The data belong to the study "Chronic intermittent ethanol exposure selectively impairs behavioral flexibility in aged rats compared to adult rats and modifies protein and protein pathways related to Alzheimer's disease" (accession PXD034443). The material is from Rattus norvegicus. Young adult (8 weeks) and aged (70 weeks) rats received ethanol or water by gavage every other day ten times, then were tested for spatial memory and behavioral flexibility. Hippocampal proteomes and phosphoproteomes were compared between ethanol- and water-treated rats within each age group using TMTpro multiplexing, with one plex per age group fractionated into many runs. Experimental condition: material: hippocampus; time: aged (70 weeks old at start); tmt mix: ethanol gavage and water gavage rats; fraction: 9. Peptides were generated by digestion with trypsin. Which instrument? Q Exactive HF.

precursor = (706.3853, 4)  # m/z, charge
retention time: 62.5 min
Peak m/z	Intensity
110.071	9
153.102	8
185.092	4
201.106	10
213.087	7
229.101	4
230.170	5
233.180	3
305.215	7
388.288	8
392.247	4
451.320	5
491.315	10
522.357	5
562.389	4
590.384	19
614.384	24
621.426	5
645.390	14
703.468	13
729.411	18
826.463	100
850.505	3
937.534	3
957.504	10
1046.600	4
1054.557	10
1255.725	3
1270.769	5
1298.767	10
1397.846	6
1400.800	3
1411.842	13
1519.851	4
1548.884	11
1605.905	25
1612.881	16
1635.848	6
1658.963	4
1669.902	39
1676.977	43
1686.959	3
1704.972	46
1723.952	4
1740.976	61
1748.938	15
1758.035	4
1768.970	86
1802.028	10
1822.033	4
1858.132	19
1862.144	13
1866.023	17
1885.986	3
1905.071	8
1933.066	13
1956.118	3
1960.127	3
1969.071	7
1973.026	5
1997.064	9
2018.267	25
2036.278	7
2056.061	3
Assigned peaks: 614.38 (y2 +K[TMTpro]Y) | 729.41 (y3 +D) | 826.46 (y4 +P) | 957.50 (y5 +M) | 1054.56 (y6 +P) | 1635.85 (y12) | 1748.94 (y13 +L) | 1885.99 (y14 +H) | 1973.03 (y15 +S) | 392.25 (b1 +[TMTpro]-S) | 491.32 (b2 +V) | 590.38 (b3 +V) | 703.47 (b4 +L) | 850.51 (b5 +M[Oxidation]) | 937.53 (b6 +S) | 1400.80 (b10) | 1612.88 (b12 +PD) | 1669.90 (b13 +G) | 1768.97 (b14 +V) | 1866.02 (b15 +P) | 1997.06 (b16 +M) | 2056.06 (y16-CH4SO) | 1548.88 (b12-CH4SO) | 1605.91 (b13-CH4SO) | 1704.97 (b14-CH4SO) | 1802.03 (b15-CH4SO) | 1933.07 (b16-CH4SO) | 562.39 (a3) | 1740.98 (a14) | 1969.07 (a16) | 185.09 (internal PD-CO) | 201.11 (internal PM-CO) | 213.09 (internal PD) | 229.10 (internal PM) | 645.39 (internal PDK[TMTpro]) | 110.07 (immonium H) | 305.22 (whole tag)
Likeliest peptide: [TMTpro]-SVVLM[Oxidation]SHLGRPDGVPMPDK[TMTpro]Y - very strong, 99%
Mods: a TMTpro tag on the N-terminus, oxidation on M5 and a TMTpro tag on K19; Formula: C113[13C]14H206N28[15N]4O35S2; Calculated monoisotopic mass: 2821.5116 Da; Cleavages seen: 16 of 19; Source protein: Phosphoglycerate kinase 1 (Pgk1, P16617); Residues: 57-76; Observed mass: 2821.512 Da; Stretches of unproven order: G9-R10, P11-D12, K19-Y20